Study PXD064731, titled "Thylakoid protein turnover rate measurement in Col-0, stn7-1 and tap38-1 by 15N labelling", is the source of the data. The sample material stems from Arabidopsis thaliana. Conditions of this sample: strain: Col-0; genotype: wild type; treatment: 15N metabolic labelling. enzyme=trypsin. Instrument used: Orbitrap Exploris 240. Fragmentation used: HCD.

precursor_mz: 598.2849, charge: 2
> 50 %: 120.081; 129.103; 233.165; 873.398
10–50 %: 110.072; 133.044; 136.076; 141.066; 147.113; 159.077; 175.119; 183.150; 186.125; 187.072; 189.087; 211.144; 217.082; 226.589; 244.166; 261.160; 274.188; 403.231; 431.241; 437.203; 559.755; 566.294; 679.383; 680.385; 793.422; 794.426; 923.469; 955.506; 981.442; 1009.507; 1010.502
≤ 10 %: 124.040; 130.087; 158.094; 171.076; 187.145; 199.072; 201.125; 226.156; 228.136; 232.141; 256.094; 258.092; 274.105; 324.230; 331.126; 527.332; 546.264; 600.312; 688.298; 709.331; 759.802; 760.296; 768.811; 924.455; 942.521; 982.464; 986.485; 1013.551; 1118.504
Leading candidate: GESENLYEVR
Conf.: firm, 99%
Mods: none | Molecular formula: C50H78N14O20 | Calculated monoisotopic mass: 1194.5517 Da | Mass error: +3.0 ppm | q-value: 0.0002 | Measured neutral mass: 1194.555 Da | Order not shown by the fragments: G1-E2
Peaks accounted for:
m/z 136.076: immonium Y
m/z 158.094: y1-NH3
m/z 159.077: a2
m/z 175.119: y1
m/z 187.072: b2
m/z 256.094: b3-H2O
m/z 274.105: b3
m/z 274.188: y2
m/z 331.126: int. SEN
m/z 403.231: y3
m/z 566.294: y4
m/z 679.383: y5
m/z 793.422: y6